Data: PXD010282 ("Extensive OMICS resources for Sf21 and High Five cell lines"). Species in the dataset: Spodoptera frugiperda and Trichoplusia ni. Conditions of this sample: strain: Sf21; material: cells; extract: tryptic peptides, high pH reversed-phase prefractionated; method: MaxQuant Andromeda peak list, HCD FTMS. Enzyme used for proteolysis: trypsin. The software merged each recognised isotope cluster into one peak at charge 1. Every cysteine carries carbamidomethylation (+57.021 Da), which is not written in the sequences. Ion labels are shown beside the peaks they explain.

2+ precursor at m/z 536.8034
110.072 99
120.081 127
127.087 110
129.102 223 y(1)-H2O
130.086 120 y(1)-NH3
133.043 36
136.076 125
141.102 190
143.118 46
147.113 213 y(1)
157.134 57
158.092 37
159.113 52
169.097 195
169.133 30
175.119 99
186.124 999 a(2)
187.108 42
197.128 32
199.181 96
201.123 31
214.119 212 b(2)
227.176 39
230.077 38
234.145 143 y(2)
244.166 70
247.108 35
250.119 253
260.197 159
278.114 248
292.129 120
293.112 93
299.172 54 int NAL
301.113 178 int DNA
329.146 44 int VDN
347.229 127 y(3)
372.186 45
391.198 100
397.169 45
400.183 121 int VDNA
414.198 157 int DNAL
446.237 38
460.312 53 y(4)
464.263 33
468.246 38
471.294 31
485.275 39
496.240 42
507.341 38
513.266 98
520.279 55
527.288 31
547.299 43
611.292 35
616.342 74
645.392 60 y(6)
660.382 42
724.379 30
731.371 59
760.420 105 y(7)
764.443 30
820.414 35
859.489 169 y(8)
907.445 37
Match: NVVDNALISK
P(correct): 99%
Calculated monoisotopic mass: 1071.5924 Da; Error: -0.2 ppm; Share of listed intensity explained: 46%; Backbone bonds with an ion: 7 of 9; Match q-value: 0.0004; Neutral mass: 1071.592 Da